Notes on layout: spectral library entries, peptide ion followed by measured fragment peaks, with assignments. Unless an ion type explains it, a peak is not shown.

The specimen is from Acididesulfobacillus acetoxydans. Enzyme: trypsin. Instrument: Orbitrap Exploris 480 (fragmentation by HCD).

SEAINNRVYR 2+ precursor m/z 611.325
BEGIN PEAKS
158.09|0.08 <y1-NH3>
175.12|0.66 <y1>
189.09|0.24 <a2>
217.08|0.37 <b2>
288.12|0.44 <b3>
338.18|0.10 <y2>
384.19|0.14 <b7-H2O^2>
402.71|0.07 <y6-NH3^2>
437.25|0.13 <y3>
503.28|1.00 <y8^2>
602.31|0.23 <precursor-H2O^2>
690.37|0.16 <y5-NH3>
804.42|0.52 <y6-NH3>
884.46|0.13 <b8>
917.50|0.21 <y7-NH3>
988.54|0.23 <y8-NH3>
1047.53|0.31 <b9>
END PEAKS
Posterior probability: 99%

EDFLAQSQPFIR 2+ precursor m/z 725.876
BEGIN PEAKS
101.07|0.08 <imm Q>
102.06|0.07 <a1>
120.08|0.50 <imm F>
175.12|0.28 <y1>
200.10|0.04 <int AQ>
217.08|0.08 <a2>
227.07|0.10 <b2-H2O>
233.17|0.17 <int FL-CO>
245.08|0.37 <b2>
261.16|0.06 <int FL>
263.10|0.04 <int DF>
374.14|0.11 <b3-H2O>
376.19|0.04 <int DFL>
392.15|0.35 <b3>
477.24|0.04 <a4>
487.22|0.10 <b4-H2O>
505.23|0.05 <b4>
515.30|0.08 <y4-NH3>
532.33|0.52 <y4>
558.26|0.04 <b5-H2O>
660.39|0.15 <y5>
747.42|0.58 <y6>
858.47|0.10 <y7-NH3>
875.48|0.65 <y7>
929.50|0.12 <y8-NH3>
946.52|1.00 <y8>
1059.60|0.19 <y9>
1206.67|0.05 <y10>
END PEAKS
Posterior probability: 99%

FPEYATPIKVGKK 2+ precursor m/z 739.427
BEGIN PEAKS
120.08|0.17 <imm F>
129.10|0.53 <y1-H2O>
147.12|0.16 <y1>
217.14|0.35 <a2>
227.10|0.35 <int PE>
245.13|0.36 <b2>
339.24|0.23 <int PIK>
374.18|0.40 <b3>
390.17|0.25 <int PEY>
461.20|0.18 <int PEYA>
608.28|0.21 <b5>
656.88|0.20 <y12-H2O^2>
665.89|1.00 <y12^2>
709.34|0.14 <b6>
730.41|0.39 <precursor-H2O^2>
769.53|0.76 <y7>
870.58|0.51 <y8>
941.62|0.55 <y9>
1104.68|0.45 <y10>
1233.72|0.55 <y11>
END PEAKS
Posterior probability: 99%

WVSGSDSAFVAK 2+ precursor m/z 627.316
BEGIN PEAKS
129.10|0.43 <y1-H2O>
130.09|0.06 <y1-NH3>
147.11|0.13 <y1>
159.09|0.35 <imm W>
218.15|0.07 <y2>
258.16|0.99 <a2>
286.16|0.18 <b2>
317.22|0.07 <y3>
464.29|0.08 <y4>
622.36|0.11 <y6>
824.42|0.06 <y8>
881.44|0.16 <y9>
968.48|1.00 <y10>
1067.54|0.23 <y11>
END PEAKS
Posterior probability: 99%

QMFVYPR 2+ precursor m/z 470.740
BEGIN PEAKS
101.07|0.06 <a1>
104.05|0.09 <imm M>
112.09|0.06 <imm R-NH3>
120.08|0.56 <imm F>
136.08|0.18 <imm Y>
175.12|0.44 <y1>
219.15|0.13 <int FV-CO>
232.11|0.11 <a2>
242.10|0.20 <b2-H2O>
247.15|0.05 <int FV>
254.16|0.06 <y2-H2O>
255.15|1.00 <y2-NH3>
260.11|0.04 <b2>
272.17|0.75 <y2>
390.15|0.11 <b3-NH3>
418.21|0.04 <y3-NH3>
435.24|0.59 <y3>
461.74|0.59 <precursor-H2O^2>
534.31|0.45 <y4>
681.38|0.91 <y5>
812.42|0.08 <y6>
END PEAKS
Posterior probability: 99%